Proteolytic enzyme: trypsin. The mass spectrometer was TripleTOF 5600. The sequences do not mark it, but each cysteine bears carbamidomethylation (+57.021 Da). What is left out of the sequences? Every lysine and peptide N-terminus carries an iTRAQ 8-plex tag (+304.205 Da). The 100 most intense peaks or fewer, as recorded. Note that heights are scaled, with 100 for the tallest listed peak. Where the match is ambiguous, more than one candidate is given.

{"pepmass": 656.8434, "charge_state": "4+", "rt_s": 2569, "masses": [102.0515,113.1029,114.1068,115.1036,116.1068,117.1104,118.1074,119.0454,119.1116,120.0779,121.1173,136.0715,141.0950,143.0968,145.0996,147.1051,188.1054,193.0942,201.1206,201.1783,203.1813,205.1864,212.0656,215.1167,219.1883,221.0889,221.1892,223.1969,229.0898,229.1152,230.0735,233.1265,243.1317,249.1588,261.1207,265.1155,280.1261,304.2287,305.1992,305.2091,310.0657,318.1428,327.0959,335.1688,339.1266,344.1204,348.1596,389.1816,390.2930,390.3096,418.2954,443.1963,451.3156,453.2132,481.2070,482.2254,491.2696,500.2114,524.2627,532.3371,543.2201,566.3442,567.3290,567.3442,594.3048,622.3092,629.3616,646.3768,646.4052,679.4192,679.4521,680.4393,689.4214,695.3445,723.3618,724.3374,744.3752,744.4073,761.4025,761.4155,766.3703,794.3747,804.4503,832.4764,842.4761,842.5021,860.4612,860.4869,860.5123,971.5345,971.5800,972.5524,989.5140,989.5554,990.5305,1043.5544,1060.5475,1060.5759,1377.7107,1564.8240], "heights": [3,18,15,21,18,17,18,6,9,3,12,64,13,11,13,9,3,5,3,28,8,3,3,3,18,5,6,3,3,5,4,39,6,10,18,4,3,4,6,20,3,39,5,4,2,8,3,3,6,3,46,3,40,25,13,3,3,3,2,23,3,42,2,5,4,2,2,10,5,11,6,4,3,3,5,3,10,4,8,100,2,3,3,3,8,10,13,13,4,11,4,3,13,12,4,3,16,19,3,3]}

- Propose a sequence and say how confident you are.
  INNDVEAPYGYIEYLDK
Chance of being right: 0.98

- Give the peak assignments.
  113.1029 reporter | 114.1068 reporter | 115.1036 reporter | 116.1068 reporter | 117.1104 reporter | 118.1074 reporter | 119.1116 reporter | 121.1173 reporter | 318.1428 internal-PYG | 344.1204 internal-NND | 389.1816 internal-APYG | 418.2954 b(1) | 451.3156 y(1) | 481.2070 internal-PYGY | 532.3371 b(2) | 566.3442 y(2) | 567.3442 y(2) M+1 | 629.3616 b(3)-NH3 | 646.3768 b(3) | 679.4192 y(3) | 744.3752 b(4)-NH3 | 761.4155 b(4) | 832.4764 a(5) | 842.4761 b(5)-H2O | 842.5021 y(4) | 860.4869 b(5) | 971.5345 y(5) | 989.5140 b(6) | 1060.5475 b(7) | 1377.7107 b(10) | 1564.8240 y(10)